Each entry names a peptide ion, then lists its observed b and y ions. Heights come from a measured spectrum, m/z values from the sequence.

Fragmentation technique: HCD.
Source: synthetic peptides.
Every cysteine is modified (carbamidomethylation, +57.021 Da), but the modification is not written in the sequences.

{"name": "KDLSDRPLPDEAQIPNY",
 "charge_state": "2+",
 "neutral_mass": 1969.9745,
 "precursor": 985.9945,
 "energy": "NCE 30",
 "mzs": [182.08, 244.13, 296.12, 357.21, 393.18, 506.26, 559.27, 569.30, 633.82, 634.32, 669.34, 715.37, 733.37, 789.91, 838.44, 864.43, 895.46, 925.51, 1046.48, 1137.59, 1266.63, 1337.67, 1412.72, 1465.73, 1578.81, 1614.78, 1727.86],
 "intensities": [1, 3, 19, 2, 100, 7, 3, 5, 5, 2, 11, 6, 40, 15, 2, 1, 1, 10, 1, 13, 5, 9, 1, 21, 39, 1, 1],
 "ann": ["y(1)", "b(2)", "y(2)", "b(3)", "y(3)", "y(4)", "b(5)", "b(10)²⁺", "b(11)²⁺", "y(5)", "b(12)²⁺", "b(6)", "b(13)²⁺", "b(14)²⁺", "b(15)²⁺", "y(15)²⁺", "b(16)²⁺", "b(8)", "y(9)", "b(10)", "b(11)", "b(12)", "y(12)", "b(13)", "b(14)", "y(14)", "y(15)"]}

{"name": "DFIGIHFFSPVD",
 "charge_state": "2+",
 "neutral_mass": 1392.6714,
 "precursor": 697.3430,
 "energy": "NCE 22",
 "mzs": [134.04, 233.11, 263.10, 330.17, 376.19, 417.20, 433.21, 532.76, 546.29, 566.30, 581.29, 630.82, 830.42, 848.39, 961.48, 977.49, 1018.50, 1064.52, 1131.58],
 "intensities": [10, 6, 34, 88, 10, 31, 5, 11, 6, 14, 100, 39, 5, 13, 5, 31, 33, 95, 8],
 "ann": ["y(1)", "y(2)", "b(2)", "y(3)", "b(3)", "y(4)", "b(4)", "b(9)²⁺", "b(5)", "y(10)²⁺", "b(10)²⁺", "b(11)²⁺", "b(7)", "y(7)", "y(8)", "b(8)", "y(9)", "b(9)", "y(10)"]}

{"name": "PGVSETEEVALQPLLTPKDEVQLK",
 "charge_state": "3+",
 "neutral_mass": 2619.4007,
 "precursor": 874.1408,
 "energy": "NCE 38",
 "mzs": [147.11, 155.08, 244.17, 254.15, 260.20, 341.18, 388.26, 430.25, 470.22, 478.77, 487.32, 529.30, 571.27, 616.37, 690.91, 700.31, 731.39, 811.48, 829.36, 859.49, 928.43, 956.54, 999.46, 1057.59, 1112.55, 1170.67, 1240.61, 1283.76, 1380.81],
 "intensities": [27, 100, 7, 39, 21, 31, 17, 6, 40, 11, 16, 6, 18, 16, 18, 21, 22, 4, 71, 9, 49, 70, 61, 26, 13, 16, 12, 4, 44],
 "ann": ["y(1)", "b(2)", "y(4)²⁺", "b(3)", "y(2)", "b(4)", "y(3)", "y(7)²⁺", "b(5)", "y(8)²⁺", "y(4)", "y(9)²⁺", "b(6)", "y(5)", "y(12)²⁺", "b(7)", "y(6)", "y(14)²⁺", "b(8)", "y(7)", "b(9)", "y(8)", "b(10)", "y(9)", "b(11)", "y(10)", "b(12)", "y(11)", "y(12)"]}

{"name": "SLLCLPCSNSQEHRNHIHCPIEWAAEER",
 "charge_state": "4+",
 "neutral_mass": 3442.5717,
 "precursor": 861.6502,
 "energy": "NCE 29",
 "mzs": [175.12, 201.12, 304.16, 314.21, 474.24, 504.24, 504.24, 550.77, 587.32, 699.32, 761.36, 867.40, 890.40, 920.74, 953.09, 990.79, 1044.13, 1045.48, 1081.83, 1100.54, 1397.63, 1429.14],
 "intensities": [6, 25, 7, 11, 6, 3, 3, 3, 4, 3, 4, 3, 7, 3, 100, 18, 25, 6, 13, 16, 4, 4],
 "ann": ["y(1)", "b(2)", "y(2)", "b(3)", "b(4)", "y(4)", "y(12)³⁺", "y(9)²⁺", "b(5)", "y(11)²⁺", "y(6)", "y(21)³⁺", "y(7)", "y(22)³⁺", "y(23)³⁺", "y(24)³⁺", "y(25)³⁺", "b(9)", "y(26)³⁺", "y(9)", "y(11)", "y(23)²⁺"]}

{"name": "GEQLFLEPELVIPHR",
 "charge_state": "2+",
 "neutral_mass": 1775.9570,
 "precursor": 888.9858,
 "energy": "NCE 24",
 "mzs": [175.12, 187.07, 312.18, 315.13, 409.23, 428.21, 480.78, 522.31, 575.28, 601.85, 621.38, 675.38, 688.37, 731.92, 734.47, 795.95, 817.41, 860.48, 863.51, 914.46, 960.56, 1043.50, 1089.61, 1156.59, 1202.69, 1255.66, 1349.76, 1368.74, 1462.84, 1602.85],
 "intensities": [4, 3, 1, 23, 60, 16, 1, 15, 18, 1, 5, 2, 18, 4, 4, 4, 28, 1, 1, 1, 100, 1, 44, 3, 38, 10, 25, 13, 5, 1],
 "ann": ["y(1)", "b(2)", "y(2)", "b(3)", "y(3)", "b(4)", "y(8)²⁺", "y(4)", "b(5)", "y(10)²⁺", "y(5)", "y(11)²⁺", "b(6)", "y(12)²⁺", "y(6)", "y(13)²⁺", "b(7)", "y(14)²⁺", "y(7)", "b(8)", "y(8)", "b(9)", "y(9)", "b(10)", "y(10)", "b(11)", "y(11)", "b(12)", "y(12)", "b(14)"]}

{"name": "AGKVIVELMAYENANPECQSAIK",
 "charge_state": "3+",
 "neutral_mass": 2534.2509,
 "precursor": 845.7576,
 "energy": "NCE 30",
 "mzs": [129.07, 147.11, 257.16, 260.20, 356.23, 405.76, 418.27, 466.73, 469.31, 471.28, 523.75, 568.38, 652.85, 697.42, 706.36, 745.39, 810.51, 835.40, 932.45, 941.55, 1012.59, 1046.49, 1117.53, 1175.65, 1231.57],
 "intensities": [3, 19, 10, 5, 19, 4, 9, 45, 15, 8, 6, 14, 5, 11, 14, 9, 21, 12, 100, 15, 24, 29, 10, 7, 17],
 "ann": ["b(2)", "y(1)", "b(3)", "y(2)", "b(4)", "b(8)²⁺", "y(4)", "y(8)²⁺", "b(5)", "b(9)²⁺", "y(9)²⁺", "b(6)", "b(12)²⁺", "b(7)", "y(6)", "b(14)²⁺", "b(8)", "y(7)", "y(8)", "b(9)", "b(10)", "y(9)", "y(10)", "b(11)", "y(11)"]}

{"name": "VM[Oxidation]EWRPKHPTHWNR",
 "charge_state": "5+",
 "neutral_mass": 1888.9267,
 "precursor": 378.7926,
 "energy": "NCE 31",
 "mzs": [175.12, 238.12, 247.11, 270.81, 289.16, 306.65, 316.49, 357.18, 360.85, 405.70, 443.57, 474.23, 475.24, 505.60, 548.61, 586.81, 589.30, 612.30, 713.35, 810.40, 822.42],
 "intensities": [38, 4, 4, 21, 33, 51, 7, 23, 2, 64, 4, 6, 100, 19, 8, 6, 2, 45, 22, 22, 2],
 "ann": ["y(1)", "y(3)²⁺", "b(2)", "y(6)³⁺", "y(2)", "y(4)²⁺", "y(7)³⁺", "y(5)²⁺", "b(8)³⁺", "y(6)²⁺", "y(10)³⁺", "y(7)²⁺", "y(3)", "y(11)³⁺", "y(12)³⁺", "y(9)²⁺", "b(9)²⁺", "y(4)", "y(5)", "y(6)", "y(12)²⁺"]}

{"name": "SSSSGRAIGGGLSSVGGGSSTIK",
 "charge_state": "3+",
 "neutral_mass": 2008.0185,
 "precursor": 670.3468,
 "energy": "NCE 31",
 "mzs": [147.11, 175.07, 260.20, 361.24, 403.22, 448.28, 459.23, 515.77, 535.31, 559.28, 562.26, 592.33, 602.80, 633.30, 649.35, 652.33, 706.37, 746.38, 803.40, 805.44, 830.95, 860.42, 874.47, 892.47, 917.44, 917.98, 961.50, 979.51, 1030.53, 1117.56, 1204.59],
 "intensities": [7, 7, 4, 3, 3, 3, 5, 10, 2, 4, 1, 5, 2, 3, 20, 3, 100, 10, 4, 16, 2, 4, 4, 14, 26, 3, 2, 13, 13, 4, 4],
 "ann": ["y(1)", "b(2)", "y(2)", "y(3)", "y(9)²⁺", "y(4)", "b(11)²⁺", "b(12)²⁺", "y(5)", "b(13)²⁺", "b(6)", "y(6)", "b(14)²⁺", "b(7)", "y(7)", "b(15)²⁺", "y(8)", "b(8)", "b(9)", "y(9)", "y(19)²⁺", "b(10)", "y(20)²⁺", "y(10)", "b(11)", "y(21)²⁺", "y(22)²⁺", "y(11)", "b(12)", "b(13)", "b(14)"]}

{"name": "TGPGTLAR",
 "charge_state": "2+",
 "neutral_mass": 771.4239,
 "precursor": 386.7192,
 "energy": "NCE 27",
 "mzs": [159.08, 175.12, 230.65, 246.16, 256.13, 259.16, 307.68, 313.15, 336.20, 359.24, 414.20, 460.29, 517.31, 527.28, 598.32, 614.36, 671.38],
 "intensities": [9, 3, 1, 3, 2, 1, 100, 1, 8, 6, 1, 10, 35, 1, 1, 21, 7],
 "ann": ["b(2)", "y(1)", "y(4)²⁺", "y(2)", "b(3)", "y(5)²⁺", "y(6)²⁺", "b(4)", "y(7)²⁺", "y(3)", "b(5)", "y(4)", "y(5)", "b(6)", "b(7)", "y(6)", "y(7)"]}

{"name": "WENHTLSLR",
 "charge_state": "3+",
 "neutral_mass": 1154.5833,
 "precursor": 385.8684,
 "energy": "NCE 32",
 "mzs": [175.12, 288.20, 363.72, 375.24, 420.74, 485.26, 488.32, 589.37, 726.43],
 "intensities": [69, 16, 19, 100, 3, 5, 86, 72, 9],
 "ann": ["y(1)", "y(2)", "y(6)²⁺", "y(3)", "y(7)²⁺", "y(8)²⁺", "y(4)", "y(5)", "y(6)"]}

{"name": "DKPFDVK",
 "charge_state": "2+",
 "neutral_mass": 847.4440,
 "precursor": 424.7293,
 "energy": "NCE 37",
 "mzs": [147.11, 244.13, 246.18, 303.17, 361.21, 488.25, 508.28, 603.28, 605.33],
 "intensities": [100, 14, 72, 10, 46, 2, 29, 3, 63],
 "ann": ["y(1)", "b(2)", "y(2)", "y(5)²⁺", "y(3)", "b(4)", "y(4)", "b(5)", "y(5)"]}

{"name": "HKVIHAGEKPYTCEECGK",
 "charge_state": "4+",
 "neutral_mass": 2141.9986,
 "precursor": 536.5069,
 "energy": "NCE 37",
 "mzs": [147.11, 204.13, 266.16, 308.19, 343.71, 364.16, 478.31, 493.21, 622.25, 764.82, 782.28, 883.33, 1046.39, 1143.44],
 "intensities": [58, 29, 22, 100, 42, 63, 44, 35, 43, 24, 60, 47, 30, 59],
 "ann": ["y(1)", "y(2)", "b(2)", "b(5)²⁺", "b(6)²⁺", "y(3)", "b(4)", "y(4)", "y(5)", "y(13)²⁺", "y(6)", "y(7)", "y(8)", "y(9)"]}

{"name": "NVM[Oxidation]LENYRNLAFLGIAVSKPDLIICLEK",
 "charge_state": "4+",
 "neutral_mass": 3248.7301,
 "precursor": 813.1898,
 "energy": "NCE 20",
 "mzs": [147.11, 214.12, 361.15, 474.24, 518.75, 550.80, 575.77, 614.85, 632.31, 639.37, 658.37, 662.35, 667.83, 707.90, 717.39, 741.36, 743.42, 797.91, 799.96, 826.42, 828.47, 845.15, 863.47, 883.16, 885.02, 918.48, 926.17, 958.55, 963.87, 968.01, 992.20, 994.07, 1011.53, 1012.88, 1075.57, 1100.60],
 "intensities": [4, 26, 11, 4, 4, 10, 9, 11, 18, 3, 5, 4, 31, 24, 6, 35, 24, 43, 21, 23, 100, 5, 7, 6, 26, 11, 13, 34, 26, 6, 5, 21, 11, 78, 4, 8],
 "ann": ["y(1)", "b(2)", "b(3)", "b(4)", "b(8)²⁺", "y(9)²⁺", "b(9)²⁺", "y(10)²⁺", "b(10)²⁺", "y(17)³⁺", "y(11)²⁺", "y(5)", "b(11)²⁺", "y(12)²⁺", "b(19)³⁺", "b(12)²⁺", "y(13)²⁺", "b(13)²⁺", "y(14)²⁺", "b(14)²⁺", "y(15)²⁺", "y(22)³⁺", "b(23)³⁺", "y(23)³⁺", "y(16)²⁺", "b(16)²⁺", "y(24)³⁺", "y(17)²⁺", "y(25)³⁺", "b(17)²⁺", "b(26)³⁺", "y(18)²⁺", "b(18)²⁺", "y(26)³⁺", "b(19)²⁺", "y(9)"]}

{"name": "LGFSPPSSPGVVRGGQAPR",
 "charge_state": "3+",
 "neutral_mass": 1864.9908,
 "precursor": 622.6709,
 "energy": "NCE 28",
 "mzs": [171.11, 175.12, 318.18, 405.21, 502.27, 547.31, 585.31, 590.83, 634.35, 682.87, 686.35, 731.40, 773.38, 774.92, 848.45, 876.96],
 "intensities": [4, 1, 7, 9, 2, 3, 1, 2, 4, 46, 1, 100, 5, 31, 4, 8],
 "ann": ["b(2)", "y(1)", "b(3)", "b(4)", "b(5)", "y(11)²⁺", "y(6)", "y(12)²⁺", "y(13)²⁺", "y(14)²⁺", "b(7)", "y(15)²⁺", "b(8)", "y(16)²⁺", "y(17)²⁺", "y(18)²⁺"]}